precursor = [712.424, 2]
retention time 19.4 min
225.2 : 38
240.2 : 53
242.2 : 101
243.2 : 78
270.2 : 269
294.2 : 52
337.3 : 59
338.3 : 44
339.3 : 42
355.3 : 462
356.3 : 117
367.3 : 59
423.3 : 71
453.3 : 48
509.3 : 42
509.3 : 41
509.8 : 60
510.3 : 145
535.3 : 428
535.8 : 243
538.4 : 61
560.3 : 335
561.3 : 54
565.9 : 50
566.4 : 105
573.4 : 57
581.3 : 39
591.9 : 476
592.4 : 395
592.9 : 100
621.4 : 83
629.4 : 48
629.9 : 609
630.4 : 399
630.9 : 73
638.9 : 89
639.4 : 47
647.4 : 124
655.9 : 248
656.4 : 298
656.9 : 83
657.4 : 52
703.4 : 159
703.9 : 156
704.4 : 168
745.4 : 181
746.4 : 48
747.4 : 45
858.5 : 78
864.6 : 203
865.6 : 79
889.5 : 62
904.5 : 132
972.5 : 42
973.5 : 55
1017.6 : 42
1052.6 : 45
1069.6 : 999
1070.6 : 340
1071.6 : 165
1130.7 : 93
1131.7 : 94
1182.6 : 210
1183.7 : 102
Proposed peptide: IKLPNLGKHEKF (confidence 0.99)
Mods: none
Elemental formula: C67H110N18O16
Calculated mass: 1422.8347 Da
Backbone bonds with an ion: 10 of 11
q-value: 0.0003
Observed mass: 1422.833 Da
Residues the ladder does not order: G7-K8
Fragment ions: {"1069.6": "y9", "629.9": "b11 2+", "591.9": "y10 2+", "355.3": "b3", "535.3": "y9 2+", "1070.6": "y9 13C", "560.3": "y4", "655.9": "y11 2+", "1182.6": "y10", "864.6": "b8", "745.4": "y6", "703.4": "prec-H2O 2+", "356.3": "b3 13C", "566.4": "b5", "1183.7": "y10 13C", "242.2": "b2", "1130.7": "b10", "865.6": "b8 13C", "858.5": "y7", "423.3": "y3", "538.4": "a5", "337.3": "b3-H2O", "561.3": "y4 13C", "294.2": "y2", "746.4": "y6 13C", "1052.6": "y9-NH3", "972.5": "y8", "225.2": "b2-NH3"}

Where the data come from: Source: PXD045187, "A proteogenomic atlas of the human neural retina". Taxonomy: Homo sapiens. Recorded for this sample: material: neural retina; clinical group: healthy (no visual impairment). The enzyme used for digestion was chymotrypsin. Measurements were performed with timsTOF Pro 2 as the instrument. Fragment tolerance: 0.5 m/z.